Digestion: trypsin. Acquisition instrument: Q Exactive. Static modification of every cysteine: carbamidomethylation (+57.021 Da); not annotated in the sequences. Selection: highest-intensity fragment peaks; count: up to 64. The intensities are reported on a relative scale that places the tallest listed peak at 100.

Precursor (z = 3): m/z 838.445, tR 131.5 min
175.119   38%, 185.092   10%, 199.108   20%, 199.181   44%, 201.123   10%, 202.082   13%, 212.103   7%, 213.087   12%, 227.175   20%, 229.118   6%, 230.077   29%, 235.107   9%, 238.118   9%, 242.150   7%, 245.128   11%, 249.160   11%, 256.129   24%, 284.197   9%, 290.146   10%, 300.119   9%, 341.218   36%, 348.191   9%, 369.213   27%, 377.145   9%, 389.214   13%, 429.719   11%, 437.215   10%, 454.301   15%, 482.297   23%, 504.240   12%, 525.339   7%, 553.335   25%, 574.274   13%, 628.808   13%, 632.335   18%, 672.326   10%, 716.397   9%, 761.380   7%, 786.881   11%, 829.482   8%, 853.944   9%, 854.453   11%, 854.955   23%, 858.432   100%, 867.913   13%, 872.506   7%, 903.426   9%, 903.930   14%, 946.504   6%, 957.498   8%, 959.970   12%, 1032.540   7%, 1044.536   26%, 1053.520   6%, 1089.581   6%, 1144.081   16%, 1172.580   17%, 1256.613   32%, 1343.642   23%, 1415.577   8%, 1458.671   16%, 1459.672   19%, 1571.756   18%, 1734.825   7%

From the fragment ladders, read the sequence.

A neutral mass of 2512.313 Da follows from the precursor at m/z 838.445 with charge 3+.

Series: y; read from: C-terminus; start: water plus a proton (19.018):
y1 175.119: +156.101 = R
y2 290.146: +115.027 = D
y3 389.214: +99.068 = V
y4 504.240: +115.026 = D
y5 632.335: +128.095 = K
y6 761.380: +129.045 = E
y7 858.432: +97.052 = P
y8 957.498: +99.066 = V
y9 1044.536: +87.038 = S
y11 1256.613: +212.077 = possibly D + P
y12 1343.642: +87.029 = S
y13 1458.671: +115.029 = D
y14 1571.756: +113.085 = L/I
y15 1734.825: +163.069 = Y
From the last y ion up to MH+: 778.50 = a gap, left open

b ions read from the N-terminal end; the starting point is a proton (1.007):
b2 227.175: +226.168 = perhaps L/I + L/I
b? 482.297: +255.122 = a gap, left open

Across the two ladders, b 482.297 to the complement of y 1734.825: 297.21 = a gap, left open

Combined: [gap 226.168][gap 255.122][gap 297.21]YLDS[gap 212.077]SVPEKDVDR. These steps give only the mass of each gap. Each L may be isoleucine.

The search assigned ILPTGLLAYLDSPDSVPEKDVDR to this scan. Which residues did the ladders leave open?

226.168 = IL (calculated 226.168)
255.122 = PTG (calculated 255.122)
297.21 = LLA (calculated 297.205)
212.077 = PD (calculated 212.080)
The whole peptide comes to 2512.306 Da, against 2512.313 measured.

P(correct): 99%
Explained peaks: y1 at 175.119, y2 at 290.146, y3 at 389.214, y4 at 504.240, y5 at 632.335, y6 at 761.380, y7 at 858.432, y7^2+ at 429.719, y8 at 957.498, y9 at 1044.536, y11 at 1256.613, y11^2+ at 628.808, y12 at 1343.642, y12^2+ at 672.326, y13 at 1458.671, y14 at 1571.756, y15 at 1734.825, y15^2+ at 867.913, y16^2+ at 903.426, y17^2+ at 959.970, y21^2+ at 1144.081, b2 at 227.175, b5 at 482.297, a2 at 199.181, a5 at 454.301, int SP at 185.092, int PT at 199.108, int LD-CO at 201.123, int PD at 213.087, int LD at 229.118, int AY at 235.107, int PTG-H2O at 238.118, int PTG at 256.129, int GLL at 284.197, int DSP at 300.119, int LAY at 348.191, int LPTG at 369.213, int PTGLLA at 553.335, y16^2+ M+1 at 903.930, y13 M+1 at 1459.672